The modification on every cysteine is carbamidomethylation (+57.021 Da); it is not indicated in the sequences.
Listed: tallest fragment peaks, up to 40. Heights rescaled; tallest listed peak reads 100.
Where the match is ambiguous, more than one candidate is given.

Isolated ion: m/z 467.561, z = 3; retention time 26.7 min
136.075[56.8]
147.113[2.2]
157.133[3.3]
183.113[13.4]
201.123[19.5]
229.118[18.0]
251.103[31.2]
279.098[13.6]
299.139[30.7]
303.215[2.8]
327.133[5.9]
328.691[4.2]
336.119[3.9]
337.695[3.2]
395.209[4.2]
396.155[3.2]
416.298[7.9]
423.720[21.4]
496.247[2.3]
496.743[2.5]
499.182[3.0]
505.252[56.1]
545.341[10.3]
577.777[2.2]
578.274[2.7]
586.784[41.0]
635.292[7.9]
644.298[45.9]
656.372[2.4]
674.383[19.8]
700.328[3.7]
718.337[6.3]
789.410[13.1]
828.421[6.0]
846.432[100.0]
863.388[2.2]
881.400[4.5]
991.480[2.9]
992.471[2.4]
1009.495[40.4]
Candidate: LDYYGDEELRK, very high, 99%
PTMs: none
Monoisotopic mass: 1399.6620 Da
Share of listed intensity explained: 94%
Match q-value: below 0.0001
Source protein: Holliday junction branch migration complex subunit RuvB (ruvB, A0A0D8FXB2)
Protein positions: 200-210
Observed mass: 1399.661 Da
Identified fragments: 136.075: imm(Y), 147.113: y1, 201.123: a2, 229.118: b2, 251.103: int DY-28, 279.098: int DY, 299.139: int YY-28, 303.215: y2, 327.133: int YY, 328.691: y5-18^2+, 336.119: int YGD, 337.695: y5^2+, 395.209: y6^2+, 416.298: y3, 423.720: y7^2+, 496.247: y8-18^2+, 496.743: y8-17^2+, 499.182: int DYYG, 505.252: y8^2+, 545.341: y4, 577.777: y9-18^2+, 578.274: y9-17^2+, 586.784: y9^2+, 635.292: y10-18^2+, 644.298: y10^2+, 656.372: y5-18, 674.383: y5, 789.410: y6, 828.421: y7-18, 846.432: y7, 991.480: y8-18, 992.471: y8-17, 1009.495: y8

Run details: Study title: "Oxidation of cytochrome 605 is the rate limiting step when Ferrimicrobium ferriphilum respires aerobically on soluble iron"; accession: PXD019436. The analysed material came from Ferrimicrobium acidiphilum DSM 19497. Experimental condition: strain: DSM 19497; material: cells. enzyme=trypsin. Measured on Orbitrap Fusion (HCD).